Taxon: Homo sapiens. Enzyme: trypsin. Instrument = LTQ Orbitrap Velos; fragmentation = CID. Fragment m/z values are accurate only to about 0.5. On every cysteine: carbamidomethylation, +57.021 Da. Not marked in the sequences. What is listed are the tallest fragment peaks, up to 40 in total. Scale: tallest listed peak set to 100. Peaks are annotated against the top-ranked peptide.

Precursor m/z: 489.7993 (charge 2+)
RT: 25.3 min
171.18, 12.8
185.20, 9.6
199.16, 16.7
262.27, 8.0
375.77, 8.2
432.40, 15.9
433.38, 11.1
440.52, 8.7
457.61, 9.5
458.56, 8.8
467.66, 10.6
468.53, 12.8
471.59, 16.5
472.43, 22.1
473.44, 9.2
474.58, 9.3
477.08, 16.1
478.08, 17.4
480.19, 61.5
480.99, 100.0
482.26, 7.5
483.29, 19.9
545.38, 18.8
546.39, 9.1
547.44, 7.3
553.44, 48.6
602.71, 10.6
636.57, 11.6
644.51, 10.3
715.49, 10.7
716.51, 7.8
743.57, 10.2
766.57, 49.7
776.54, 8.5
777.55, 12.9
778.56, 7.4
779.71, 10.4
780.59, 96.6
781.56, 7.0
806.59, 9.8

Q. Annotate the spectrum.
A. prec-18^2+ 480.99, y7 780.59, b5 472.43, b2 199.16, a2 171.18, y5 636.57, b5 iso1 473.44, y8^2+ 440.52, y7 iso1 781.56

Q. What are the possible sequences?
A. VVGSELIQK[Label:13C(6)]
Confidence in the match: 95%

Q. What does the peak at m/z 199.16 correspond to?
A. The ion at m/z 199.16 is b2, corresponding to the first 2 residues (VV), charge 1+.

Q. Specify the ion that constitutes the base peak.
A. mz=480.99; ion=prec-18^2+; description=the whole peptide after loss of water

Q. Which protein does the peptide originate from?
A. 26S proteasome regulatory subunit 4 (PSMC1, P62191), residues 250 to 258.